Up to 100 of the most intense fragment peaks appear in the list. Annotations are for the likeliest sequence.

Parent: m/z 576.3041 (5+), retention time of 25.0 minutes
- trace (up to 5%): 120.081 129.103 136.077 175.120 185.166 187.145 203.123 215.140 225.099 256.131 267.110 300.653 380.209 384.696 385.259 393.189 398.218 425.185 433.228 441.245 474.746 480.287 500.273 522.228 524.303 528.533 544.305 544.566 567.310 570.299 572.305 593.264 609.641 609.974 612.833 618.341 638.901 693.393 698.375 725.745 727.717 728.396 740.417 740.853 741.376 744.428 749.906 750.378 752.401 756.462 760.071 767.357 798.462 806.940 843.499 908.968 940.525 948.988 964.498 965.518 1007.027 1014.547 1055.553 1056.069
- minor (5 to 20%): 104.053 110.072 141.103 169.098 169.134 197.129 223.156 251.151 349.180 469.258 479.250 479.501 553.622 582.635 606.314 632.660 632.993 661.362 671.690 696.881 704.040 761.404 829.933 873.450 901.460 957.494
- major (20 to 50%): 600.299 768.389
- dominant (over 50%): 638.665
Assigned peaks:
y1 +R 175.120
y6 618.341
y10++ 544.305
y11++ +H 612.833
y12++ +P 661.362
y12+++ 441.245
y13++ +A 696.881
y14++ +E 761.404
y15++ +H 829.933
y15+++ 553.622
y16++ +S 873.450
y16+++ 582.635
y17++ +A 908.968
y17+++ 606.314
y18++ +P 957.494
y18+++ 638.665
y19++ +V 1007.027
y19+++ 671.690
y20++ +P 1055.553
y20+++ 704.040
y21+++ +A 727.717
y22+++ +P 760.071
b2 +HL 251.151
b3 +F 398.218
b4 +A 469.258
b5 +M 600.299
b5++ 300.653
b6++ +P 349.180
b7 +A 768.389
b7++ 384.696
b8++ +P 433.228
y14-H2O++ 752.401
y18-NH3++ 948.988
b3-H2O 380.209
b7-H2O 750.378
a2 223.156
a5 572.305
internal PA-CO 141.103
internal PA 169.098
internal PV-CO 169.134
internal PV 197.129
internal SH 225.099
internal PAS 256.131
internal HE 267.110
internal PASH 393.189
Imm-M 104.053
Imm-H 110.072
Imm-F 120.081
Assignment: HLFAMPAPVPASHEAPHEAIRFPAGAR [99%]
Mods: none
Chemical formula: C131H197N39O33S
Calculated mass: 2876.4657 Da
Share of listed intensity explained: 76%
Bond coverage: 18 of 26
From protein: Peptidase, M16 family, putative (DVU_2379, Q729H2)
Residues: 761-787
Measured neutral mass: 2876.484 Da
Residues the ladder does not order: H1-L2, E18-R21, F22-A26

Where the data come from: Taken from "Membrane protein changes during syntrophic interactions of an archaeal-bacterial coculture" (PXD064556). Organisms in this study: Nitratidesulfovibrio vulgaris str. Hildenborough and Methanococcus maripaludis S2. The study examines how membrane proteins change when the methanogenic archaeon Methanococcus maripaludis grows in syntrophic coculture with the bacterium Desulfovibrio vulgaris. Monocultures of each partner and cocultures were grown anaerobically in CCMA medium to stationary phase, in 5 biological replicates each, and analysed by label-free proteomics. Conditions of this sample: material: whole cells; medium: CCMA medium, anaerobic, 37 °C; time: stationary phase. The peptides result from digestion with trypsin. Instrument: Orbitrap Exploris 480 (fragmentation by HCD).